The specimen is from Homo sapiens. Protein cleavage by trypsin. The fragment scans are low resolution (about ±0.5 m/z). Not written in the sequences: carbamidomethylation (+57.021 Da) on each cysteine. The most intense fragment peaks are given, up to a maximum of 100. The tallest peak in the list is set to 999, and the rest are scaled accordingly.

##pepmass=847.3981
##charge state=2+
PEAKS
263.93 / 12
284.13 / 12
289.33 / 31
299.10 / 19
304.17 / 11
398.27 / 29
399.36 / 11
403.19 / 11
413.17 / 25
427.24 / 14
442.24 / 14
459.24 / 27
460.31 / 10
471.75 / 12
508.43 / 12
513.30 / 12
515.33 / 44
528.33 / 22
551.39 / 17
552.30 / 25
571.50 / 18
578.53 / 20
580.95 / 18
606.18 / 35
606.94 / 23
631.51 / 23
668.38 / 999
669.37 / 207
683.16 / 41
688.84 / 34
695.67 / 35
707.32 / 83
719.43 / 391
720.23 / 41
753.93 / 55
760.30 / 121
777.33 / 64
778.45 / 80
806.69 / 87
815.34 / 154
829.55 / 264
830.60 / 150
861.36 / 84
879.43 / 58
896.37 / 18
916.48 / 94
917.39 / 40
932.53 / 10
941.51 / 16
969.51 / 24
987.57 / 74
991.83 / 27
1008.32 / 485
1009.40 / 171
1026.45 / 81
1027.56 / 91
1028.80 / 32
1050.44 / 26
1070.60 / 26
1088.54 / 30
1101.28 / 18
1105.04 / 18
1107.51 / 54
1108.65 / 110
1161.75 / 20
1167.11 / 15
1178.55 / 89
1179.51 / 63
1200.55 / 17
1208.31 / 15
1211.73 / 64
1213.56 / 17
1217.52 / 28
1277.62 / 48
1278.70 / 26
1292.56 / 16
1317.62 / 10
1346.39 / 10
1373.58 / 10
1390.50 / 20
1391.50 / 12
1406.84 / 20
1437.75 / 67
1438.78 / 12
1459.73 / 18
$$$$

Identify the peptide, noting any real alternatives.
[Gln->pyro-Glu]-QTVM[Oxidation]FTATM[Oxidation]PPAVER (confidence 99%)

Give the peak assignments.
y2+ (304.17); b4+ (459.24); b4+ 13C (460.31); b5+ (606.18); y6+ (668.38); y6+ 13C (669.37); b6+ (707.32); b7-H2O+ (760.30); b7+ (778.45); y7+ (815.34); b8-H2O+ (861.36); b8+ (879.43); y8+ (916.48); y8+ 13C (917.39); y9-H2O+ (969.51); y9+ (987.57); b9-H2O+ (1008.32); b9+ (1026.45); y10-H2O+ (1070.60); y10+ (1088.54)

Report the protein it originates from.
Probable ATP-dependent RNA helicase DDX23 (DDX23, Q9BUQ8), residues 601 to 615.